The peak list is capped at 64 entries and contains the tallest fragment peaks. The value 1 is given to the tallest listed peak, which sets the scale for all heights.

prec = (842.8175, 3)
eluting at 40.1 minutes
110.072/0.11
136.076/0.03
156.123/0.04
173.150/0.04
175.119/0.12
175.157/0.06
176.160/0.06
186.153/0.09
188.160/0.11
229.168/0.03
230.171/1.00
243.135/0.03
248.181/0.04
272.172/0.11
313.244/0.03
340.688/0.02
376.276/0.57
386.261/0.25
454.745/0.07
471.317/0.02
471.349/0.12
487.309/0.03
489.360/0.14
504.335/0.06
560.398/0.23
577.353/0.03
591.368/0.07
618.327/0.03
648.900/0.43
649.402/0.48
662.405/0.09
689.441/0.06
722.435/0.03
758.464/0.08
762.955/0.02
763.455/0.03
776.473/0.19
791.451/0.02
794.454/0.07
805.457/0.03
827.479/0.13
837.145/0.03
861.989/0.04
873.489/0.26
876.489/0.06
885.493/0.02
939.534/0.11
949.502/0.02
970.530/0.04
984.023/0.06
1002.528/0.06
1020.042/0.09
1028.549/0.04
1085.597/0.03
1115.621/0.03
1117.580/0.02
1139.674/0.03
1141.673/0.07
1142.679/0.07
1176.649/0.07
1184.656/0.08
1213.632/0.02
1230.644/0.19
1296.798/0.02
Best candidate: LK(tmt)GTEDELDK(tmt)YSEALK(tmt) (0.99)
Elemental formula: C104[13C]12H191N22[15N]3O36; Theoretical neutral mass: 2525.4197 Da; Precursor mass error: +4.3 ppm; Intensity explained: 68%
Fragment ions: tag ion (230.171), y1 (376.276), y7(2+) M+1 (649.402), y7(2+) (648.900), b6 (873.489), y3 (560.398), y5 (776.473), b9 (1230.644), y2 (489.360), y10(2+) (827.479), b2 (471.349), y6 (939.534), y14-NH3(2+) (1020.042), b5 (758.464), b10(2+) (794.454), b13(2+) (984.023), b7 (1002.528), y4 (689.441), y14(2+) (1028.549), precursor-NH3(3+) (837.145), Y immonium (136.076), b8 (1115.621), internal EL (243.135), y9(2+) M+1 (763.455), y9(2+) (762.955), y7 (1296.798)

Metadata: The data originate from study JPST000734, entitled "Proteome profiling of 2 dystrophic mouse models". The sample analysed here came from Mus musculus. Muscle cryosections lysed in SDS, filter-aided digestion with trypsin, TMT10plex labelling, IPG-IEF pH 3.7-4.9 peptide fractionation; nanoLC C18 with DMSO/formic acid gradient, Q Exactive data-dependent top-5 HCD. Recorded for this sample: strain: C57BL/6 background; material: tibialis anterior muscle; health: mixed: healthy and Duchenne muscular dystrophy models; time: 80 weeks of age; multiplexed genotypes: wild type, mdx, mdx52 (3 mice each); fraction: IEF fraction 54. Proteolysis was carried out with trypsin. Run on Q Exactive, fragmented with HCD.